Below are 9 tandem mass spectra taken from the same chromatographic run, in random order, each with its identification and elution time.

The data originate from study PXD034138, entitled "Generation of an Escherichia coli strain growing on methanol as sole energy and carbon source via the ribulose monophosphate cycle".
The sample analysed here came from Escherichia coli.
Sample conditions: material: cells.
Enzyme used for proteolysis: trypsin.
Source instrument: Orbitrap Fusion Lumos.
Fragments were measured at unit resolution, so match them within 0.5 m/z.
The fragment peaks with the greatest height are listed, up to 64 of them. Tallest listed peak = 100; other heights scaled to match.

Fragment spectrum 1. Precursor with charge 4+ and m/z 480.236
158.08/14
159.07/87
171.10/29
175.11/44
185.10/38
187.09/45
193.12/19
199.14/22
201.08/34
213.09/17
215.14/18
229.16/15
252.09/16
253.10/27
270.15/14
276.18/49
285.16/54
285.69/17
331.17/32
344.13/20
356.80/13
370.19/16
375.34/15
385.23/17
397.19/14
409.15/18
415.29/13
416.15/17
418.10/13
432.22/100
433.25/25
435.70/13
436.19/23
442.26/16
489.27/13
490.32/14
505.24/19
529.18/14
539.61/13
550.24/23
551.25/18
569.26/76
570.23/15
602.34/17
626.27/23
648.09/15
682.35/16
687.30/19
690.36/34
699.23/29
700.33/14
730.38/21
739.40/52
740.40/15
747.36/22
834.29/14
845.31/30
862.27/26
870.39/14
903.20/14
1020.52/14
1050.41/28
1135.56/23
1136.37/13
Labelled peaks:
- 175.11: y(1) +R
- 331.17: y(3) +VG
- 432.22: y(4) +T
- 569.26: y(5) +H
- 285.16: y(5)(2+)
- 682.35: y(6) +L
- 739.40: y(7) +G
- 370.19: y(7)(2+)
- 870.39: y(8) +M
- 436.19: y(8)(2+)
- 187.09: b(2) +GE
- 158.08: y(1)-NH3
- 397.19: b(4)-H2O
- 159.07: a(2)
- 433.25: y(4) 13C
- 570.23: y(5) 13C
- 740.40: y(7) 13C
Best candidate: GEDLREQGYMGLHTVGR
Match confidence: 0.99
Retention time: 67.7 min

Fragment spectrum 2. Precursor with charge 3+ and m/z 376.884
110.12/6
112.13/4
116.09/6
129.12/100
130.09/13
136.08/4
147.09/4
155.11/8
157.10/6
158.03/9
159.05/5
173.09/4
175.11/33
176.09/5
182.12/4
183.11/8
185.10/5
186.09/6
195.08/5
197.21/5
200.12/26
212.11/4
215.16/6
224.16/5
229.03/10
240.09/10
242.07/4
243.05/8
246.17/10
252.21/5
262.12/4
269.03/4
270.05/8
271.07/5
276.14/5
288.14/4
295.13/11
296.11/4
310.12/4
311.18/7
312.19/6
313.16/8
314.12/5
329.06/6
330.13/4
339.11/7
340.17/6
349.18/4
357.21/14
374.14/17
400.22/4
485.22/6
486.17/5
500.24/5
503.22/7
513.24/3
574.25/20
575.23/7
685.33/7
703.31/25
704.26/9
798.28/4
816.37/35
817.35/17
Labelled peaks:
- 175.11: y(1) +R
- 246.17: y(2) +A
- 374.14: y(3) +Q
- 503.22: y(4) +E
- 574.25: y(5) +A
- 703.31: y(6) +E
- 816.37: y(7) +L
- 185.10: b(2) +IA
- 313.16: b(3) +K
- 158.03: y(1)-NH3
- 229.03: y(2)-NH3
- 357.21: y(3)-NH3
- 485.22: y(4)-H2O
- 295.13: b(3)-H2O
- 575.23: y(5) 13C
- 704.26: y(6) 13C
- 817.35: y(7) 13C
Best candidate: IAKLEAEQAR
Match confidence: 0.99
Retention time: 25.5 min

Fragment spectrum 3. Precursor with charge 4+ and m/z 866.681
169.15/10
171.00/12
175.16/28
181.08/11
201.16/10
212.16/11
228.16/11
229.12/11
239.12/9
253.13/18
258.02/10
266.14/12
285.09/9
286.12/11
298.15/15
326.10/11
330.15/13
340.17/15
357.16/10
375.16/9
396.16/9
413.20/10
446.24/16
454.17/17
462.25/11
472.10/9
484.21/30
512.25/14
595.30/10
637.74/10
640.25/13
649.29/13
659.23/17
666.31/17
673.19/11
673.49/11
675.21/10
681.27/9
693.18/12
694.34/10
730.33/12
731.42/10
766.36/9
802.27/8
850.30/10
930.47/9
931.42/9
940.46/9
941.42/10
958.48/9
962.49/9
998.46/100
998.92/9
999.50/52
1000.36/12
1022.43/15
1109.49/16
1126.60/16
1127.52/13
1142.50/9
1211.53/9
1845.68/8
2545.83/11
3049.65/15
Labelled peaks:
- 175.16: y(1) +R
- 375.16: y(3) +SL
- 446.24: y(4) +A
- 673.49: y(6) +QV
- 802.27: y(7) +E
- 998.46: y(9) +PV
- 1126.60: y(10) +Q
- 285.09: b(2) +QR
- 413.20: b(3) +Q
- 512.25: b(4) +V
- 659.23: b(5) +M[Oxidation]
- 330.15: b(5)(2+)
- 1022.43: b(8) +VYT
- 637.74: b(10)(2+) +HD
- 681.27: b(11)(2+) +S
- 766.36: b(13)(2+) +IG
- 649.29: b(17)(3+)
- 357.16: y(3)-H2O
- 1109.49: y(10)-NH3
- 396.16: b(3)-NH3
- 1142.50: b(9)-NH3
- 484.21: a(4)
- 730.33: a(6)
- 958.48: y(18)-NH3(2+) or y(18)-H2O(2+)
- 1127.52: y(10) 13C
Best candidate: QRQVM[Oxidation]VYTHDSIGLGEDGPTHQPVEQVASLR
Match confidence: 0.99
Retention time: 88.9 min

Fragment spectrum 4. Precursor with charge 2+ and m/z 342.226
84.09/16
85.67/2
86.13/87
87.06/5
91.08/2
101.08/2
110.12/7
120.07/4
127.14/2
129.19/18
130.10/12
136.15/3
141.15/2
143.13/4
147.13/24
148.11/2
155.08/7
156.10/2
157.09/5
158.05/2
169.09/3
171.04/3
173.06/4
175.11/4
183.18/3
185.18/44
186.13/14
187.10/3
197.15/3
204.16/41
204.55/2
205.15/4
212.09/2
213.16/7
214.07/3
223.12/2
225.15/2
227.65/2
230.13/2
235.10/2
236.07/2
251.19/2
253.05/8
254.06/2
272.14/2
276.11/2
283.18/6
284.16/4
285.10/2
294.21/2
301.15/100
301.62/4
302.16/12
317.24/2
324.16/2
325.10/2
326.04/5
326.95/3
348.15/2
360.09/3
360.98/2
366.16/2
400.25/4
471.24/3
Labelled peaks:
- 147.13: y(1) +K
- 204.16: y(2) +G
- 301.15: y(3) +P
- 400.25: y(4) +V
- 471.24: y(5) +A
- 213.16: b(2) +VI
- 129.19: y(1)-H2O
- 283.18: y(3)-H2O
- 185.18: a(2)
- 86.13: L/I immonium
Best candidate: VIAVPGK
Match confidence: 0.95
Retention time: 36.7 min

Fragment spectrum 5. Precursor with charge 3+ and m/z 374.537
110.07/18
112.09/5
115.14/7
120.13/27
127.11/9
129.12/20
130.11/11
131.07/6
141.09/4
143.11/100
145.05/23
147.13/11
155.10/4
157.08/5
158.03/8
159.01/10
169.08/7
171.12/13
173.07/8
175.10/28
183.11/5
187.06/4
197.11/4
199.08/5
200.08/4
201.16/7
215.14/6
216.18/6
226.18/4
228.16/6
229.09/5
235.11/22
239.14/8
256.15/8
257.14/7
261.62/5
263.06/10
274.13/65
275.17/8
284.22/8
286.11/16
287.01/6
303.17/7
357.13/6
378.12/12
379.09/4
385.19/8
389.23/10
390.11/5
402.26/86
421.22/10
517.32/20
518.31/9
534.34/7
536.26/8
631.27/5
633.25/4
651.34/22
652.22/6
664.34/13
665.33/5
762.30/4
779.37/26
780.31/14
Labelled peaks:
- 147.13: y(1) +K
- 402.26: y(3) +VR
- 517.32: y(4) +D
- 664.34: y(5) +F
- 779.37: y(6) +D
- 173.07: b(2) +AT
- 129.12: y(1)-H2O
- 385.19: y(3)-NH3
- 155.10: b(2)-H2O
- 145.05: a(2)
- 120.13: F immonium
- 518.31: y(4) 13C
- 665.33: y(5) 13C
- 780.31: y(6) 13C
Best candidate: ATGIDFDVRK
Match confidence: 0.99
Retention time: 58.3 min

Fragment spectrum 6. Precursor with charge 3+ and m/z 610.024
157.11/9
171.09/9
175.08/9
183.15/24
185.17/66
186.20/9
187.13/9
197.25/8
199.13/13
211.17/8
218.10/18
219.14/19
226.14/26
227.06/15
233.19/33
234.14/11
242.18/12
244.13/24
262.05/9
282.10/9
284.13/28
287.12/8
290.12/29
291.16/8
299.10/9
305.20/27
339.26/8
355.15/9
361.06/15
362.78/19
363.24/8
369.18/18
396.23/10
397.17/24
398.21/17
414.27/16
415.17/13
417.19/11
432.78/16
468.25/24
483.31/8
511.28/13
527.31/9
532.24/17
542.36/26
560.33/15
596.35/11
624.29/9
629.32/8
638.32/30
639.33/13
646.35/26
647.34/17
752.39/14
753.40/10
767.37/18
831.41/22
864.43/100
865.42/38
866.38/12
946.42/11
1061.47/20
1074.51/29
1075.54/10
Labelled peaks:
- 218.10: y(2) +AK
- 305.20: y(3) +S
- 468.25: y(4) +Y
- 638.32: y(6) +GL
- 767.37: y(7) +E
- 864.43: y(8) +P
- 432.78: y(8)(2+)
- 1074.51: y(10) +PI
- 171.09: b(3)(2+) +VLK
- 511.28: b(5) +GI
- 596.35: b(11)(2+)
- 624.29: b(12)(2+) +G
- 287.12: y(3)-H2O
- 185.17: a(2)
- 639.33: y(6) 13C
- 865.42: y(8) 13C
- 1075.54: y(10) 13C
Best candidate: VLKGIDKPIPEGLYSAK
Match confidence: 0.99
Retention time: 81.0 min

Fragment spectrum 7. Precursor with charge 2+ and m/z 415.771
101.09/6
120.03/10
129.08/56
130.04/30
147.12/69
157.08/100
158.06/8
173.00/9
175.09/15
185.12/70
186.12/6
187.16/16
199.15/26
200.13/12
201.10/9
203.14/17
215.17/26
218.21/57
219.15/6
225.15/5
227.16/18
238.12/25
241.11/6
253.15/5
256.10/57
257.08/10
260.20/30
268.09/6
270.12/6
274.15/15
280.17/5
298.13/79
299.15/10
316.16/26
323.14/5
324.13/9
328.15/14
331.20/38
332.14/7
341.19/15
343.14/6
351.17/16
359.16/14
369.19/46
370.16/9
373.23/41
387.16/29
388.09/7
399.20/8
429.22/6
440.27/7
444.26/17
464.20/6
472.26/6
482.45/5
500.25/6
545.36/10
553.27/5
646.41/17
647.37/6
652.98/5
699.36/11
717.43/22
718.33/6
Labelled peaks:
- 147.12: y(1) +K
- 218.21: y(2) +A
- 331.20: y(3) +I
- 444.26: y(4) +L
- 545.36: y(5) +T
- 646.41: y(6) +T
- 717.43: y(7) +A
- 185.12: b(2) +IA
- 387.16: b(4) +TT
- 500.25: b(5) +L
- 129.08: y(1)-H2O
- 268.09: b(3)-H2O
- 369.19: b(4)-H2O
- 157.08: a(2)
- 472.26: a(5)
- 370.16: b(4)-H2O 13C
- 388.09: b(4) 13C
- 647.37: y(6) 13C
- 718.33: y(7) 13C
Best candidate: IATTLIAK
Match confidence: 0.99
Retention time: 54.3 min

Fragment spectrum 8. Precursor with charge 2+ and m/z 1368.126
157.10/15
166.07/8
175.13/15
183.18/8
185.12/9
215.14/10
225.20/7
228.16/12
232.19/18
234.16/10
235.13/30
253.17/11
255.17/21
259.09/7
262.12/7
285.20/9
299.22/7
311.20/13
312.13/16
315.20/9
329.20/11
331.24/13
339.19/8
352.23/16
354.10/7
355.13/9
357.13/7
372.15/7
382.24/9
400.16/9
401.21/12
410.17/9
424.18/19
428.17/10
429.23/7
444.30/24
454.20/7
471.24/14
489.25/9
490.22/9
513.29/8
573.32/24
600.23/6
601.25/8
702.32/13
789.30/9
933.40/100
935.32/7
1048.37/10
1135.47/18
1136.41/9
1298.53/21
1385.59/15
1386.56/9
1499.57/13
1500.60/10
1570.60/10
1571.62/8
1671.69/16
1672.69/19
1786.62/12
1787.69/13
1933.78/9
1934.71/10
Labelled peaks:
- 175.13: y(1) +R
- 232.19: y(2) +G
- 331.24: y(3) +V
- 444.30: y(4) +I
- 573.32: y(5) +E
- 702.32: y(6) +E
- 789.30: y(7) +S
- 933.40: y(9) +GS
- 1048.37: y(10) +D
- 1135.47: y(11) +S
- 1298.53: y(12) +Y
- 1385.59: y(13) +S
- 1499.57: y(14) +N
- 1570.60: y(15) +A
- 1671.69: y(16) +T
- 1786.62: y(17) +D
- 1933.78: y(18) +F
- 185.12: b(2) +AL
- 428.17: b(5) +EGG
- 215.14: y(2)-NH3
- 354.10: b(4)-NH3
- 410.17: b(5)-H2O
- 400.16: a(5)
- 513.29: a(6)
- 157.10: a(2) or y(1)-H2O
- 1136.41: y(11) 13C
- 1386.56: y(13) 13C
- 1500.60: y(14) 13C
- 1571.62: y(15) 13C
- 1672.69: y(16) 13C
- 1787.69: y(17) 13C
- 1934.71: y(18) 13C
Best candidate: ALEGGINFFDTANSYSDGSSEEIVGR
Match confidence: 0.99
Retention time: 126.4 min

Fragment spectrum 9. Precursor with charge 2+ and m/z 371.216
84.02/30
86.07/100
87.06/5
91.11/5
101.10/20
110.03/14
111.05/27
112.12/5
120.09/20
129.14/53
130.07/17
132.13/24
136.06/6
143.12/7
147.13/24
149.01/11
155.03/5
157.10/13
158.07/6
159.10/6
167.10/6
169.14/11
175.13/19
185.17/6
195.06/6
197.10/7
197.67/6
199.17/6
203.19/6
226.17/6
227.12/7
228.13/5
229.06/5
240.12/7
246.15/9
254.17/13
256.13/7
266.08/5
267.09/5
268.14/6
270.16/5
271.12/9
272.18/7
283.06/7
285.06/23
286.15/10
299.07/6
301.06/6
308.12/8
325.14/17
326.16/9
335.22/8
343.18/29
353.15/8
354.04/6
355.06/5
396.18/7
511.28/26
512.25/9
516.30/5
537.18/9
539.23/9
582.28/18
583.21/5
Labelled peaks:
- 132.13: y(1) +I
- 203.19: y(2) +A
- 343.18: b(3) +ERG
- 539.23: b(5) +PV
- 185.17: y(2)-H2O
- 268.14: b(2)-H2O
- 325.14: b(3)-H2O
- 86.07: L/I immonium
Best candidate: ERGPVAI
Match confidence: 0.90
Retention time: 46.3 min